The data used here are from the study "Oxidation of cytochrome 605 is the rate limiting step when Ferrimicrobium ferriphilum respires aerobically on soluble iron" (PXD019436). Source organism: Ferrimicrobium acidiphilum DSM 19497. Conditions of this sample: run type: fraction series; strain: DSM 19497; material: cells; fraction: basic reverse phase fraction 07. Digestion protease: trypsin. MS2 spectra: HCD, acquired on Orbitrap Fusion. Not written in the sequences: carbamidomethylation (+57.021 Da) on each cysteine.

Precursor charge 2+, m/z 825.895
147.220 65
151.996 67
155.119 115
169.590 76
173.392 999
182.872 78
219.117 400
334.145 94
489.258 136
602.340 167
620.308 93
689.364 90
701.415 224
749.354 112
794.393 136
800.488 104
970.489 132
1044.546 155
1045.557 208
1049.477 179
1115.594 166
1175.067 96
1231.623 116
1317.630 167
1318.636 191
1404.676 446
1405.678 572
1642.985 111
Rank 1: M[+15.9949]VSSDADEVVLQWR (99%)
Modifications: oxidation on M1
Formula: C70H111N19O25S
Theoretical neutral mass: 1649.7719 Da
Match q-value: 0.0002
Taxon: Ferrimicrobium acidiphilum
Neutral mass: 1649.775 Da
Stretches of unproven order: M1-V2, S4-D5, D7-E8, Q12-R14
Peaks accounted for: a2 (219.117); b3 (334.145); y3 (489.258); y4 (602.340); y5 (701.415); y6 (800.488); y8 (1044.546); y9 (1115.594); y11 (1317.630); y11 iso1 (1318.636); y12 (1404.676); y12 iso1 (1405.678)